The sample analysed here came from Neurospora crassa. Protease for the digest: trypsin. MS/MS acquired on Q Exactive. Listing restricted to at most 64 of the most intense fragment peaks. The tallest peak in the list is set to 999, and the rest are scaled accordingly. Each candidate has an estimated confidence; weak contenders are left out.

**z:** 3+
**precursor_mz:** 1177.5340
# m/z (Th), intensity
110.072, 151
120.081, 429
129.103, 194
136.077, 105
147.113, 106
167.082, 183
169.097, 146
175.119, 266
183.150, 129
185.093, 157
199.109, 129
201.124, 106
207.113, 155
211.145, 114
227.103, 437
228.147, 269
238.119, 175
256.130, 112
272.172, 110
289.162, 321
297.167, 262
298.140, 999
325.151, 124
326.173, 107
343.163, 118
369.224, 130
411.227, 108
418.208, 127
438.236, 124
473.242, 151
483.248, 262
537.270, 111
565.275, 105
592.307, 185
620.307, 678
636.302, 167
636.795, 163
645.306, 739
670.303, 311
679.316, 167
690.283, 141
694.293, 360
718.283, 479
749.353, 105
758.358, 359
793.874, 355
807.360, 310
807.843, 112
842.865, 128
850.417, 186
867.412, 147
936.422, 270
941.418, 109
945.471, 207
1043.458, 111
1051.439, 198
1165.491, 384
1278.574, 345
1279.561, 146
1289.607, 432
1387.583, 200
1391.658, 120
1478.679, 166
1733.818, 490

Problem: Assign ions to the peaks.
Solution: H immonium 110.07, F immonium 120.08, internal PS-H2O 167.08, y1 175.12, internal PL-CO 183.15, internal PS 185.09, internal PE-CO 199.11, internal SL 201.12, internal PL 211.15, internal PE 227.10, b2 228.15, internal PSA-H2O 238.12, internal PSA 256.13, y3 289.16, b3-H3PO4 297.17, internal PEA 298.14, internal PLD 326.17, internal LND 343.16, internal PEAL 411.23, y4 418.21, b8-H3PO4(2+) 473.24, b4-H3PO4 483.25, b9-H3PO4(2+) 537.27, y5 565.28, b5-H3PO4 620.31, b11-H3PO4(2+) 645.31, internal PLDQTD 670.30, y6 679.32, b11(2+) 694.29, b5 718.28, b13-H3PO4(2+) 758.36, b14-H3PO4(2+) 793.87, b14(2+) 842.87, b15-H3PO4(2+) 850.42, y16(2+) 867.41, y8 936.42, b8-H3PO4 945.47, b8 1043.46, y9 1051.44, y10 1165.49, y11 1278.57, b11-H3PO4 1289.61, b11 1387.58, y12 1391.66, y13 1478.68, y16 1733.82

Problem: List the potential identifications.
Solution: RAS[+79.9663]WHPLDQTDPEALPSASLLNDEQNFEGGR (very high)

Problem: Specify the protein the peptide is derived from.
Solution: Integral membrane protein (NCU00983, Q7SGD9), residues 37 to 67.

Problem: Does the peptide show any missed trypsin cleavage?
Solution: The enzyme failed to cut after R1, giving a count of 1.